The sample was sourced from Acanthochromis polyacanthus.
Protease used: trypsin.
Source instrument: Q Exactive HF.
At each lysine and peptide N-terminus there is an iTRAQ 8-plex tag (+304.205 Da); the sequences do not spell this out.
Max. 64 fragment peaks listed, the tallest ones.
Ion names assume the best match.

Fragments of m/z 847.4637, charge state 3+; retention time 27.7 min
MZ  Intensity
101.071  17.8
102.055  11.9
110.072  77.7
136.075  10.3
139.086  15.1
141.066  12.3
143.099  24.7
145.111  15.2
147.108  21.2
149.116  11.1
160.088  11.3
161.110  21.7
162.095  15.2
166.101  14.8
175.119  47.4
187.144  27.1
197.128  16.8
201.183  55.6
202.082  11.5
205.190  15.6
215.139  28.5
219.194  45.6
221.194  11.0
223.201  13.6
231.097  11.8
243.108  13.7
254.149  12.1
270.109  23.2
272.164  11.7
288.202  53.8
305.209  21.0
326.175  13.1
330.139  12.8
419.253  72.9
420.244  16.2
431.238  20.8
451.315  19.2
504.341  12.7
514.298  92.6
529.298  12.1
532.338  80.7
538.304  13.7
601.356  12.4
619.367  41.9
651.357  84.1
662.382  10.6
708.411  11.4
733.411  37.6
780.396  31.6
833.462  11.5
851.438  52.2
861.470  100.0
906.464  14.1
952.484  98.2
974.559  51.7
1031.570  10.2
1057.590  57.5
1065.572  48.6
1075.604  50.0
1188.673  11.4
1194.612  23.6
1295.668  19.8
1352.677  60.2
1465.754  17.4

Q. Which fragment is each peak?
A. 175.119 = y1+ +R | 288.202 = y2+ +L | 514.298 = y4+ +PE | 651.357 = y5+ +H | 780.396 = y6+ +E | 851.438 = y7+ +A | 952.484 = y8+ +T | 1065.572 = y9+ +I | 1194.612 = y10+ +E | 1295.668 = y11+ +T | 1352.677 = y12+ +G | 1465.754 = y13+ +I | 419.253 = b1+ +N | 532.338 = b2+ +I | 619.367 = b3+ +S | 733.411 = b4+ +N | 861.470 = b5+ +Q | 974.559 = b6+ +L | 1075.604 = b7+ +T | 1188.673 = b8+ +I | 601.356 = b3-H2O+ | 1057.590 = b7-H2O+ | 504.341 = a2+ | 187.144 = internal LT-CO | 197.128 = internal LT-H2O | 202.082 = internal SN | 215.139 = internal LT | 231.097 = internal TE | 243.108 = internal NQ | 330.139 = internal SNQ | 101.071 = Q immonium | 102.055 = E immonium | 110.072 = H immonium

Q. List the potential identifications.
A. NISNQLTIGTEITAEHPELR
Estimated probability: 90%

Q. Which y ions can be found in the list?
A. y1, y2, y4, y5, y6, y7, y8, y9, y10, y11, y12 and y13.